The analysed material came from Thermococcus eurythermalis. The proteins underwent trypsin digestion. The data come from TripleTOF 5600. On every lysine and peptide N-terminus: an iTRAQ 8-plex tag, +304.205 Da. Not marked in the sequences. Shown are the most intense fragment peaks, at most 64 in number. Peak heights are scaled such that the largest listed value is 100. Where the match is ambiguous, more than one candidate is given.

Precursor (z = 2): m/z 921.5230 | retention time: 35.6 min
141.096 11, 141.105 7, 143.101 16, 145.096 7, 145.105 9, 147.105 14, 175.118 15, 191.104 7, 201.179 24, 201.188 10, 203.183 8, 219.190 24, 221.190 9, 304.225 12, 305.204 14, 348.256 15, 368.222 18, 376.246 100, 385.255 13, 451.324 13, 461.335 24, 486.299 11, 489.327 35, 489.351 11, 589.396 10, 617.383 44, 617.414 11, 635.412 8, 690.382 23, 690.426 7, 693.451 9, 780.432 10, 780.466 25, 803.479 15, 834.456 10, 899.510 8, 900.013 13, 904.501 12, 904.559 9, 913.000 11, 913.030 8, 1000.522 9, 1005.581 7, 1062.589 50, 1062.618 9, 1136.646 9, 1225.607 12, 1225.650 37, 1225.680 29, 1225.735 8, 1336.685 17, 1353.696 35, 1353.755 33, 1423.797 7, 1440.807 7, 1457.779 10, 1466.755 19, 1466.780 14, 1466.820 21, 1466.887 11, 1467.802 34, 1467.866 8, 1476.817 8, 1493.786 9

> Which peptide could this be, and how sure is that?
ALQYGTTLGFTPLR, 99%

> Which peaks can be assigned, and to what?
175.12 y1 | 348.26 a1 | 368.22 y3-NH3 | 376.25 b1 | 385.26 y3 | 461.34 a2 | 486.30 y4 | 489.33 b2 | 589.40 a3 | 617.38 b3 | 690.38 y6 | 780.47 b4 | 803.48 y7 | 913.00 p-NH3++ | 1005.58 y9 | 1062.59 y10 | 1225.65 y11 | 1336.69 y12-NH3 | 1353.70 y12 | 1457.78 b11 | 1466.82 y13

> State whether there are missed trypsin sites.
None present.

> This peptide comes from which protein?
Aminotransferase (TEU_00615, A0A097QR52), residues 77 to 90.

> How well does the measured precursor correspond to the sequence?
With a calculated m/z of 921.5250, the error comes to -2.1 ppm.

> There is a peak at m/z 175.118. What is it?
m/z 175.118 = y1; the last residue (R), charge 1+.